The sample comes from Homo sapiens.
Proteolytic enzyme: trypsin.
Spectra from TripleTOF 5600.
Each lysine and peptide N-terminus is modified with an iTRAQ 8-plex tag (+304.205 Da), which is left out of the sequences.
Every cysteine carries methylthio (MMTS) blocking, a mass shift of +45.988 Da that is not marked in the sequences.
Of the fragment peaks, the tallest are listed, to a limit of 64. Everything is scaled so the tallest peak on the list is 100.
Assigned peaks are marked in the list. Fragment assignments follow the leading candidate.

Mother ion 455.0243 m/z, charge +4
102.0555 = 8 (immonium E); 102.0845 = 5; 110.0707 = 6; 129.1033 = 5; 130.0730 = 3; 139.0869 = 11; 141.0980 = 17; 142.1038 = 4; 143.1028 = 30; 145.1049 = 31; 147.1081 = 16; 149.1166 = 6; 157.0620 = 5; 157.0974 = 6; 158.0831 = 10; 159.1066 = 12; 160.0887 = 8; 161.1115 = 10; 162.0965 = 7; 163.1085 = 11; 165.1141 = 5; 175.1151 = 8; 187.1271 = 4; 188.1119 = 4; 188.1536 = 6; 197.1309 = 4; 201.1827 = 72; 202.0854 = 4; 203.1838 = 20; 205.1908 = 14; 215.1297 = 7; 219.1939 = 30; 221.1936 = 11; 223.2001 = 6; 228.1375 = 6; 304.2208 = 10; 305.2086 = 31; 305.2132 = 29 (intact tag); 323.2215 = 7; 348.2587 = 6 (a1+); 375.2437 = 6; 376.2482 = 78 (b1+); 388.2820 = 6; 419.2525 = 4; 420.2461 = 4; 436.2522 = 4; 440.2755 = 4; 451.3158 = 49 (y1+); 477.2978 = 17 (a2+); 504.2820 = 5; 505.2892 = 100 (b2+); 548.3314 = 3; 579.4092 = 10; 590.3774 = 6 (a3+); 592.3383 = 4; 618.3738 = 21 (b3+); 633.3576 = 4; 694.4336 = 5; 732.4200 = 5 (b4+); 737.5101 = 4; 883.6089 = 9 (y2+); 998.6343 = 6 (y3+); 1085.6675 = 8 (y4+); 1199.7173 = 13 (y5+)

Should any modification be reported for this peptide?
None to report.

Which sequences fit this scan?
AELNSDKK
Reliability: probable, 90%

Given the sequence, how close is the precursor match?
The calculated m/z comes out at 455.0278, for an error of -7.8 ppm.

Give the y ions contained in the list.
y1, y2, y3, y4 and y5.